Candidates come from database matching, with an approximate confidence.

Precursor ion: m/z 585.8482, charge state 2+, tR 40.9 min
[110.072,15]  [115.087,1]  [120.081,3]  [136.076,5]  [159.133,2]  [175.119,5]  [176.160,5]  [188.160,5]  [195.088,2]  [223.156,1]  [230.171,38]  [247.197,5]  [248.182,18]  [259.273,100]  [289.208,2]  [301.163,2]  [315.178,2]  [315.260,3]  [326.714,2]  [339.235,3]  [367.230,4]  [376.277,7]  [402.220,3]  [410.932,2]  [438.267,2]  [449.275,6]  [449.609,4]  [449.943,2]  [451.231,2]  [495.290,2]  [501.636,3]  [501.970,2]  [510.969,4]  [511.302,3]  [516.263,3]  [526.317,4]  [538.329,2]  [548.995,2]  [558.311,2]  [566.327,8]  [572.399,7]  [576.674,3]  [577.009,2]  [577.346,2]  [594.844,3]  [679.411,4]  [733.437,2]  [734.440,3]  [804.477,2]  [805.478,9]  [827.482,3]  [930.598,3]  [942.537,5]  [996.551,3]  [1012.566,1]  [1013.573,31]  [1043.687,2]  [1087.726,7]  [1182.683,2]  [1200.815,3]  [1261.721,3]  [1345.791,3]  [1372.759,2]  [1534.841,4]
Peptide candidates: {"(tmt)-HAGAIFLGR": 0.90}
Mods: a TMT 6/10/11-plex tag on the N-terminus; Elemental formula: C51[13C]4H88N15[15N]O12; Calculated monoisotopic mass: 1169.6872 Da; Precursor mass error: -4.6 ppm; Explained intensity: 22%; Backbone bonds with an ion: 6 of 8; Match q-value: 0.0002; Protein match: Histidinol dehydrogenase (hisD, O34651); Protein positions: 339-347
Assigned peaks: 230.171 (intact tag), 110.072 (H immonium), 566.327 (b4), 175.119 (y1), 679.411 (b5), 367.230 (b1), 120.081 (F immonium), 339.235 (a1), 804.477 (y8), 733.437 (y7), 538.329 (a4), 495.290 (b3), 438.267 (b2)

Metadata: Taxonomy: Bacillus subtilis PY79. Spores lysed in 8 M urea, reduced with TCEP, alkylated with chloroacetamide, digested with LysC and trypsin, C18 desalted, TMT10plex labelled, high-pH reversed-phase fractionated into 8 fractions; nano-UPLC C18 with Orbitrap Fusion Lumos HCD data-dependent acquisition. Sample details: strain: PY79; material: mature spores; extract: high pH reversed-phase peptide fraction; fraction: 7. Proteins were digested with trypsin.